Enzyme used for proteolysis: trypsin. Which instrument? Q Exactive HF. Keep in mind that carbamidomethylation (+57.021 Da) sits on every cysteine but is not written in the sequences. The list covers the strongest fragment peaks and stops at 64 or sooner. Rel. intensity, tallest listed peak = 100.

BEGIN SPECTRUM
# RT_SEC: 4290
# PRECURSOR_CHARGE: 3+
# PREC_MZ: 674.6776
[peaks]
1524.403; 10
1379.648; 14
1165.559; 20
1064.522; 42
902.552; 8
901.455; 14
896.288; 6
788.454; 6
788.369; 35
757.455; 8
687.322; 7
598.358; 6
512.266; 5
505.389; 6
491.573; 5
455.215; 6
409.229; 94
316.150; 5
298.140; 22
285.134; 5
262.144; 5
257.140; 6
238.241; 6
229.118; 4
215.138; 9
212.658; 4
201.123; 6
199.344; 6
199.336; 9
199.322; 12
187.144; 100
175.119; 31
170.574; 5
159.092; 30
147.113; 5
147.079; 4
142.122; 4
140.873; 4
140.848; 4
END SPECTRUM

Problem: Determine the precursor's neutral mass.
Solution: The neutral mass is 2021.011 Da, from (m/z − 1.00728) × 3.

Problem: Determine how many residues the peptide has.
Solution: It contains 17 residues.

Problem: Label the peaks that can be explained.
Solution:
- y1 +R, 175.119
- y3 +PH, 409.229
- y5 +YD, 687.322
- y6 +T, 788.369
- y7 +L, 901.455
- y8 +Y, 1064.522
- y9 +T, 1165.559
- y11 +DV, 1379.648
- b2 +TI, 215.138
- b5-H2O, 512.266
- a2, 187.144
- internal SL, 201.123
- internal ID, 229.118
- internal IDS-H2O, 298.140
- internal IDS, 316.150

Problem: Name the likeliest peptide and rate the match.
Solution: TIDSLLDVTYLTYDPHR (prob. 99%)

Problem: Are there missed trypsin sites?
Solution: Zero missed sites.

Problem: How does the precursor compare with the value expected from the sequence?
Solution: The m/z calculates to 674.6775, so the error is +0.2 ppm.

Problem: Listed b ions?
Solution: b2.

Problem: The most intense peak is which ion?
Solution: At m/z 187.144 the ion is a2, which denotes the first 2 residues (TI), charge 1+, minus CO.